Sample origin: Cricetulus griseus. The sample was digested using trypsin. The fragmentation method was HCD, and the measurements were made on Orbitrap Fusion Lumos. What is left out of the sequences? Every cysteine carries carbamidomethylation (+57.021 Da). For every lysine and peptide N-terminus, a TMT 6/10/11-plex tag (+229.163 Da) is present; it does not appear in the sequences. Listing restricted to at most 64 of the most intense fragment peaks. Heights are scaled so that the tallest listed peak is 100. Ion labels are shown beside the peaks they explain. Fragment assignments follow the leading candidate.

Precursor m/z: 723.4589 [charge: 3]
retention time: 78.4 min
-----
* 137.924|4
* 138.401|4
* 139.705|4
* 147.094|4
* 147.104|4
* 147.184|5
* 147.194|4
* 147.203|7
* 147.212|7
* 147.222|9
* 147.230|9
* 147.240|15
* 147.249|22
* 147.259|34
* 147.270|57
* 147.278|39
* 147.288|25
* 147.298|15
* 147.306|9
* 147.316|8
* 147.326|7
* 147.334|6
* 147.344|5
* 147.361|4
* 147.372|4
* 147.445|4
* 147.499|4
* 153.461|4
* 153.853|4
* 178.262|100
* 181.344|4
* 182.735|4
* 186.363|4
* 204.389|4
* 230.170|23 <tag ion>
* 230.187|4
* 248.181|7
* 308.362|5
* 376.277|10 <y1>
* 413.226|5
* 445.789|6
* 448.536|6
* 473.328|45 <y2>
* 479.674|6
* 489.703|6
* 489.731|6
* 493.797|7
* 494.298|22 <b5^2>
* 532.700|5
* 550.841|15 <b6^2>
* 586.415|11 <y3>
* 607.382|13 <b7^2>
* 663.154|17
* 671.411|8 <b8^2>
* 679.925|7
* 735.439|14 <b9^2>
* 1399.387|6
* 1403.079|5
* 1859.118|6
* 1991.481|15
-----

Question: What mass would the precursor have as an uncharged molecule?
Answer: By the relation M = (m/z − 1.00728) × 3, M is 2167.355 Da.

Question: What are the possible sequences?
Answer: DAVKDLLQQLLPK
Conf.: firm

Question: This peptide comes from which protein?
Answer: General transcription factor IIH subunit 1 (H671_3g10391, A0A061IDM7), residues 115 to 127 (not unique: other genes encoding it, 1).